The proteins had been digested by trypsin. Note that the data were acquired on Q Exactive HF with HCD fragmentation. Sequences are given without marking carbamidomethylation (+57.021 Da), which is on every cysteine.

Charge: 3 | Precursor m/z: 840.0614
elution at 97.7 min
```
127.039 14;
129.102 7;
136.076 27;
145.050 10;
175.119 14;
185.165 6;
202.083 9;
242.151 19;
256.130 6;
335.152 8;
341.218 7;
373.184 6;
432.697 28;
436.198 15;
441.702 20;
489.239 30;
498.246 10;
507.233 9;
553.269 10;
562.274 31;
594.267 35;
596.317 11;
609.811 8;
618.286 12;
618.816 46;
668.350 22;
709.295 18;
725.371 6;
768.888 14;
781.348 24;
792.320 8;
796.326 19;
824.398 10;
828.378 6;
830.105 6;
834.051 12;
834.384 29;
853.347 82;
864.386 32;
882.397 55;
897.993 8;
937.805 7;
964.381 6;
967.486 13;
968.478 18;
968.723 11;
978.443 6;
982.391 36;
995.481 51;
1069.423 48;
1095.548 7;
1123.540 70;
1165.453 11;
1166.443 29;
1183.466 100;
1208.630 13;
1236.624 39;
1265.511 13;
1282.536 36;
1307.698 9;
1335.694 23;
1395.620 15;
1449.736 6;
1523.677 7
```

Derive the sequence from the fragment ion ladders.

Precursor: m/z 840.0614; charge: 3+; neutral mass: 2517.162 Da.

The y ions, taken from the C-terminus, build up from water plus a proton (19.018):
y1 175.119: +156.101 = R
y2 335.152: +160.033 = C(+57.02)
y3 436.198: +101.046 = T
y4 507.233: +71.035 = A
y5 594.267: +87.034 = S
y6 709.295: +115.028 = D
y7 796.326: +87.031 = S
y8 853.347: +57.021 = G
y9 982.391: +129.044 = E
y10 1069.423: +87.032 = S
y11 1183.466: +114.043 = N
y12 1282.536: +99.070 = V
y13 1395.620: +113.084 = L/I
y14 1523.677: +128.057 = Q
From the last y ion to the intact peptide (MH+): 994.49 = a gap that this step does not resolve

From the N-terminus, the b series, with one proton (1.007) as its origin:
b? 373.184: +372.177 = a mass that would fit W + W
b? 618.286: +245.102 = a gap that may be M + N (this step gives no order)
b? 781.348: +163.062 = Y
b? 882.397: +101.049 = T
b? 995.481: +113.084 = L/I
b? 1123.540: +128.059 = Q
b? 1236.624: +113.084 = L/I
b? 1335.694: +99.070 = V
b? 1449.736: +114.042 = N

These singly charged ions give only part of the sequence: (372.177 Da)(245.102 Da)YTLQLVNSEGSDSATCR. Leu and Ile weigh the same, so both are written L.

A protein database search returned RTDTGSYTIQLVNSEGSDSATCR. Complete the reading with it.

RTD accounts for the 372.177 gap (calc. 372.176).
TGS accounts for the 245.102 gap (calc. 245.101).
The whole peptide comes to 2517.140 Da, against 2517.162 measured.

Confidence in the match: 99%
Peak identities: y1 at 175.119; y2 at 335.152; y3 at 436.198; y4 at 507.233; y5 at 594.267; y6 at 709.295; y7 at 796.326; y8 at 853.347; y9 at 982.391; y10 at 1069.423; y11 at 1183.466; y12 at 1282.536; y13 at 1395.620; y14 at 1523.677; b3 at 373.184; b6 at 618.286; b7 at 781.348; b8 at 882.397; b8^2 at 441.702; b9 at 995.481; b9^2 at 498.246; b10 at 1123.540; b10^2 at 562.274; b11 at 1236.624; b11^2 at 618.816; b12 at 1335.694; b12^2 at 668.350; b13 at 1449.736; b13^2 at 725.371; b14^2 at 768.888; y9-H2O at 964.381; y11-H2O at 1165.453; y11-NH3 at 1166.443; y12-NH3 at 1265.511; b8-H2O at 864.386; b8-H2O^2 at 432.697; b9-H2O^2 at 489.239; b10-H2O^2 at 553.269; b11-H2O^2 at 609.811; b15-H2O^2 at 824.398; a9 at 967.486; a10 at 1095.548; a11 at 1208.630; a12 at 1307.698; precursor-H2O^3 at 834.051; precursor-NH3^3 at 834.384; internal NS at 202.083; internal IQ at 242.151; internal QLV at 341.218; imm. Y at 136.076